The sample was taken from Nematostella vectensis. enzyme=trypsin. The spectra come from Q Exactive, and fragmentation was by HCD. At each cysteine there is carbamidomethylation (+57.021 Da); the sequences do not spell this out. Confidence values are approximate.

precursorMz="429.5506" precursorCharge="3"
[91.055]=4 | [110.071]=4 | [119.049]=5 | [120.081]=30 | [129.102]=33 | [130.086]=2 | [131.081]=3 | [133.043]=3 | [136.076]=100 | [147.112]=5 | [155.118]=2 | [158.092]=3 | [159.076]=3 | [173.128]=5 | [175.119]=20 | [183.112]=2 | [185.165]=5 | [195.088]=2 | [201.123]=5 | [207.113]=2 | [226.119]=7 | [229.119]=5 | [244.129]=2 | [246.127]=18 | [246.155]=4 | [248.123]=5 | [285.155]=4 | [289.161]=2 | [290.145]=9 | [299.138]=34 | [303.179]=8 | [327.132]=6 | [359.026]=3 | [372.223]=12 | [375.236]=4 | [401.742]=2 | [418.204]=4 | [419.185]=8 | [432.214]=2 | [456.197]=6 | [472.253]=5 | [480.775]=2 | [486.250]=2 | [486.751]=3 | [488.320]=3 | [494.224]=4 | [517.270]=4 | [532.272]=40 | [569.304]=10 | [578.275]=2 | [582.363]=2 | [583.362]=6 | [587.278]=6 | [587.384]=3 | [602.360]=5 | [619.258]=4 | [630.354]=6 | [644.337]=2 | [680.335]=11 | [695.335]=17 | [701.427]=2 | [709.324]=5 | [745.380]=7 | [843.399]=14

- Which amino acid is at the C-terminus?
  R, that is, arginine.

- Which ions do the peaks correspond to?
  110.07	imm(H)
120.08	imm(F)
136.08	imm(Y)
158.09	y1-NH3
175.12	y1
195.09	b2
246.16	y2
285.16	y5^2
456.20	b4
472.25	y4
569.30	y5
619.26	b5

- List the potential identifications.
  HGNFYVPPEAR
Confidence: very likely
Other contenders: nothing close

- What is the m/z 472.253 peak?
  Ion: y4. m/z: 472.253. Corresponds to the last 4 residues (PEAR), charge 1+.

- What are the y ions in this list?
  y1, y2, y4 and y5.

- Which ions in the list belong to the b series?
  b2, b4 and b5.